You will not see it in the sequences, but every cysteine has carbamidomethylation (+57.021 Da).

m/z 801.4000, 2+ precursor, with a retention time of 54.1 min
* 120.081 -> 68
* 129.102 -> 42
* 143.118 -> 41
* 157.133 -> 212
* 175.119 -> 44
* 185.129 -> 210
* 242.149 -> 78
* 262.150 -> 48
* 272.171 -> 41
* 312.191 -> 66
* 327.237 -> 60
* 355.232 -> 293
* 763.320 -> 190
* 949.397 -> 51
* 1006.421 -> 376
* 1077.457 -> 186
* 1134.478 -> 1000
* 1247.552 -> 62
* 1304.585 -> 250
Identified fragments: 157.133 = a2; 175.119 = y1; 185.129 = b2; 242.149 = int(IGA); 262.150 = y2; 327.237 = a4; 355.232 = b4; 763.320 = y6; 949.397 = y7; 1006.421 = y8; 1077.457 = y9; 1134.478 = y10; 1247.552 = y11; 1304.585 = y12
Top hit: AILGIGAGWNEEESR, probability 0.99
Molecular formula: C69H108N20O24
Bonds covered: 10 of 14
Protein: Luciferase-like monooxygenase (RAM_02925, A0A9R0NR31)
Taxon: Amycolatopsis mediterranei

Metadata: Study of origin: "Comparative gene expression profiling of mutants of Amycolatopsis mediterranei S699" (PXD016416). Derived from Amycolatopsis mediterranei S699. The sample: material: cells. Protease used: trypsin. Acquired on Q Exactive.